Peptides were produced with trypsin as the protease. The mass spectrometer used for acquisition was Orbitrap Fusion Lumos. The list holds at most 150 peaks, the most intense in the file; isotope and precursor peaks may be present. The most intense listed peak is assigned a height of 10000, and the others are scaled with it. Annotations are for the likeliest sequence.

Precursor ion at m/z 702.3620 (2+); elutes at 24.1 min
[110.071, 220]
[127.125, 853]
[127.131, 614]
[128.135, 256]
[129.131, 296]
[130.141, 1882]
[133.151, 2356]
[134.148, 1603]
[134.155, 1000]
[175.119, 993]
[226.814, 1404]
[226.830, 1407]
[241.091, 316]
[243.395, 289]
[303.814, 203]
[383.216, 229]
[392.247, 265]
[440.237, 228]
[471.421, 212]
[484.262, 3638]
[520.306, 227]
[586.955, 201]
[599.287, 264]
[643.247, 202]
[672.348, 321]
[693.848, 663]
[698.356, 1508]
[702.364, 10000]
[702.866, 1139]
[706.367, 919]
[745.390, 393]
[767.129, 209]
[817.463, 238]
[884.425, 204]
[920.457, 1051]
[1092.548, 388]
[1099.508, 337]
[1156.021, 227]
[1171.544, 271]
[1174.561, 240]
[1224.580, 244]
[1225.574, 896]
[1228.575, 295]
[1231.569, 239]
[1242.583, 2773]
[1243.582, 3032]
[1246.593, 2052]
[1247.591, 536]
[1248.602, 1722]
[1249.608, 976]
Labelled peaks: 175.119 y1 +R, 383.216 y3 +AH, 484.262 y4 +T, 599.287 y5 +D, 698.356 y6 +V, 884.425 y8 +AD, 392.247 b1 +[+304.2071]-S, 520.306 b2 +Q, 706.367 b4 +AD, 920.457 b6 +VD, 1092.548 b8 +TA, 693.848 precursor-NH3++, 702.364 precursor++, 110.071 Imm-H, 127.125 reporter ion, 127.131 reporter ion, 128.135 reporter ion, 129.131 reporter ion, 130.141 reporter ion, 133.151 reporter ion, 134.148 reporter ion, 134.155 reporter ion, 702.866 precursor++ M+1
Suggested sequence: [+304.2071]-SQADVDTAHR (confident)
Matched intensity: 61% | Backbone bonds with an ion: 8 of 9 | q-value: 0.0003 | Measured neutral mass: 1402.709 Da | Stretches of unproven order: A3-D4